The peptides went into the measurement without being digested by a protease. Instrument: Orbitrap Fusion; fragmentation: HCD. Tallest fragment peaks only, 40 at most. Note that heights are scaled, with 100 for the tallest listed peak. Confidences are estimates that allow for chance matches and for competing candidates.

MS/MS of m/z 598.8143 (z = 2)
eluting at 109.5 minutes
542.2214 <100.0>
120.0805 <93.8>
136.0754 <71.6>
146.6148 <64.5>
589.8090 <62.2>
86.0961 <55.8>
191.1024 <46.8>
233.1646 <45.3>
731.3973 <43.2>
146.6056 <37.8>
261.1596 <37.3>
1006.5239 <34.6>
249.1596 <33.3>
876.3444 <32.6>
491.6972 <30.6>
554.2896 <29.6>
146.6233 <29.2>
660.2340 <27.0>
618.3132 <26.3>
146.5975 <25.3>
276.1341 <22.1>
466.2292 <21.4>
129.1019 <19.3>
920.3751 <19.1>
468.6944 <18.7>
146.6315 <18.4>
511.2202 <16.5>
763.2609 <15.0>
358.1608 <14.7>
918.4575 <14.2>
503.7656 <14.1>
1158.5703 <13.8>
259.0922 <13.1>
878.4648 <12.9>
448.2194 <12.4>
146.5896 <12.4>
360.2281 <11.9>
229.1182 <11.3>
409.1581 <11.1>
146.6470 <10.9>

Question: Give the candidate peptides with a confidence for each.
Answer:
1. FLVEEIFQTA: 0.99

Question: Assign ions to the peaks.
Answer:
ion	m/z
y2	191.1024
y4	466.2292
b2	261.1596
b3	360.2281
b5	618.3132
b6	731.3973
b7	878.4648
b8	1006.5239
y4-H2O	448.2194
y8-H2O	918.4575
a2	233.1646
p-H2O++	589.8090
VE internal	229.1182
EE internal	259.0922
FQ internal	276.1341
VEE internal	358.1608
imm. L/I	86.0961
imm. F	120.0805

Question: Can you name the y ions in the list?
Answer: y2 and y4.